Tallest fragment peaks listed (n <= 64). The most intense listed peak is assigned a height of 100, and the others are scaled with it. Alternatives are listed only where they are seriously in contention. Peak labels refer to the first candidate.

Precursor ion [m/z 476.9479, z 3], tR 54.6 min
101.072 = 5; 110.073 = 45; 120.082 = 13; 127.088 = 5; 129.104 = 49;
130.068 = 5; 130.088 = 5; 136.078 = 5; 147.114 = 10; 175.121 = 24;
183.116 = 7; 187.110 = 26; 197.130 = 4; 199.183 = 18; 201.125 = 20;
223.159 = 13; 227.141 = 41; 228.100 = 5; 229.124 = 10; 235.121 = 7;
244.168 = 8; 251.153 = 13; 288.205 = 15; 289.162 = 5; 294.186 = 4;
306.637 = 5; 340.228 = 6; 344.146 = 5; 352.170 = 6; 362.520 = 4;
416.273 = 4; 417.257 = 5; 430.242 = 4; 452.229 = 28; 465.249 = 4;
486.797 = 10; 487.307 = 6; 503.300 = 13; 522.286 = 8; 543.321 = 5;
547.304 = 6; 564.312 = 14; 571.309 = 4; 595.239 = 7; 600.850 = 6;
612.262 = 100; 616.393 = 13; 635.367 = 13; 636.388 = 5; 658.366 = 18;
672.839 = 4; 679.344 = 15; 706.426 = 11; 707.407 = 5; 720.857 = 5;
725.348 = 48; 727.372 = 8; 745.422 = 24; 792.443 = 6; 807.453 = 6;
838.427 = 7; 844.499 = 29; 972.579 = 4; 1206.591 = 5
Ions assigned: 175.121 y(1), 288.205 y(2), 503.300 y(4), 745.422 y(6), 844.499 y(7), 972.579 y(8), 486.797 y(8)++, 600.850 y(10)++, 658.366 y(11)++, 344.146 b(3), 571.309 b(10)++, 201.125 a(2), 101.072 Imm-Q
Candidates, best first:
- LDDLKVELSQLR (near certain)
Mods: none
Chemical formula: C62H109N17O21
Bonds covered: 9 of 11
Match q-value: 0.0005

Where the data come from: Organism of origin: Homo sapiens. Recorded for this sample: strain: HK-2; material: cells. Digestion was done with trypsin. The measurements used Q Exactive as the mass spectrometer and HCD for fragmentation.